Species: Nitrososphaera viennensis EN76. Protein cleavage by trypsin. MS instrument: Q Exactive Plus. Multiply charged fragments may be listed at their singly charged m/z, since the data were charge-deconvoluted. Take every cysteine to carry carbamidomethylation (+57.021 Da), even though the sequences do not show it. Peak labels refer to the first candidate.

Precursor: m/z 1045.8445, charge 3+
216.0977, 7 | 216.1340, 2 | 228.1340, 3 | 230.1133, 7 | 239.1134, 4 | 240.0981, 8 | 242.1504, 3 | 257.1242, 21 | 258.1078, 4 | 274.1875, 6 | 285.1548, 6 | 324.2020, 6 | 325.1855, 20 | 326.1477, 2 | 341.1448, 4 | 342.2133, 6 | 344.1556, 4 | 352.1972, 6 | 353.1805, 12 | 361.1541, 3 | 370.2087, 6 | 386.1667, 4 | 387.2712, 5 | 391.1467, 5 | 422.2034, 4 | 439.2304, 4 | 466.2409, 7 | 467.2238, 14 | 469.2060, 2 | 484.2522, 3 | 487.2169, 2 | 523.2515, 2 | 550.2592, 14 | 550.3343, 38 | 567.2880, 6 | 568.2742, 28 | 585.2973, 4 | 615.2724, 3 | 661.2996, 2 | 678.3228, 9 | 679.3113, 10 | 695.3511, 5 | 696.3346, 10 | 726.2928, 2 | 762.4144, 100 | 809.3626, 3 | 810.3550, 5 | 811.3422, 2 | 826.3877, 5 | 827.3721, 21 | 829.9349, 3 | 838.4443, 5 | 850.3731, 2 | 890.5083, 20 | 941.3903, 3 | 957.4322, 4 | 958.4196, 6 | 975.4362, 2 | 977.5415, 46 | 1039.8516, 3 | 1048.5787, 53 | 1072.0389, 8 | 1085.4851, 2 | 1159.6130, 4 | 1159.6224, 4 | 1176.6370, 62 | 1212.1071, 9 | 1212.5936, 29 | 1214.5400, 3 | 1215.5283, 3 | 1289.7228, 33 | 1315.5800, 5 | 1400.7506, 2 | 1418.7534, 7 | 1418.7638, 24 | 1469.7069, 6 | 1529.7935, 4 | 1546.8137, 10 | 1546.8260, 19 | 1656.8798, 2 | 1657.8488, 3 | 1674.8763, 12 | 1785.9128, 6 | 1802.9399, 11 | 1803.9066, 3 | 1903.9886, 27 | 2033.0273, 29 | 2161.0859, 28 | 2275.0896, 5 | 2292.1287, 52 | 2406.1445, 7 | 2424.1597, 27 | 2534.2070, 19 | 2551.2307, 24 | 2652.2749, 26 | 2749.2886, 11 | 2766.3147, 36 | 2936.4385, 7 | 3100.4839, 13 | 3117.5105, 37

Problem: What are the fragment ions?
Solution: y2 +VR = 274.1875, y3 +I = 387.2712, y4 +Y = 550.3343, y6 +PD = 762.4144, y7 +K = 890.5083, y8 +S = 977.5415, y9 +A = 1048.5787, y10 +Q = 1176.6370, y11 +I = 1289.7228, y12 +E = 1418.7638, y13 +Q = 1546.8260, y14 +Q = 1674.8763, y15 +Q = 1802.9399, y16 +T = 1903.9886, y17 +E = 2033.0273, y18 +Q = 2161.0859, y19 +M = 2292.1287, y21 +QM = 2551.2307, y22 +T = 2652.2749, y23 +N = 2766.3147, y25 +GL = 2936.4385, b3 +QAG = 257.1242, b4 +L = 370.2087, b5 +N = 484.2522, b6 +T = 585.2973, b9 +QMM = 975.4362, y10-NH3 = 1159.6130, y12-H2O = 1400.7506, y13-NH3 = 1529.7935, y14-H2O = 1656.8798, y14-NH3 = 1657.8488, y15-NH3 = 1785.9128, y18-H2O 2+ = 1072.0389, y19-NH3 = 2275.0896, y20-NH3 = 2406.1445, y21-NH3 = 2534.2070, b3-H2O = 239.1134, b3-NH3 = 240.0981, b4-H2O = 352.1972, b4-NH3 = 353.1805, b5-H2O = 466.2409, b5-NH3 = 467.2238, b6-H2O = 567.2880, b6-NH3 = 568.2742, b7-H2O = 695.3511, b7-NH3 = 696.3346, b8-H2O = 826.3877, b8-NH3 = 827.3721, b9-H2O = 957.4322, b9-NH3 = 958.4196, b10-H2O = 1085.4851, b11-H2O = 1214.5400, b12-H2O = 1315.5800, a4 = 342.2133, int NT = 216.0977, int SK = 216.1340, int LN = 228.1340, int TQ = 230.1133, int IQ = 242.1504, int QE = 258.1078, int GLN = 285.1548, int NTQ-H2O = 326.1477, int NTQ = 344.1556, int TQM = 361.1541, int QQE = 386.1667, int QMM = 391.1467, int QETQ = 487.2169

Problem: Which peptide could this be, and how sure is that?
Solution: {"QAGLNTQMMQETQQQEIQASKPDYIVR": "very high, 99%"}

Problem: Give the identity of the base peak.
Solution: At m/z 762.4144: y6, corresponding to the last 6 residues (PDYIVR), charge 1+.

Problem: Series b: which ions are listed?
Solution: b3, b4, b5, b6 and b9.

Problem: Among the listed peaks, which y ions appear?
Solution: y2, y3, y4, y6, y7, y8, y9, y10, y11, y12, y13, y14, y15, y16, y17, y18, y19, y21, y22, y23 and y25.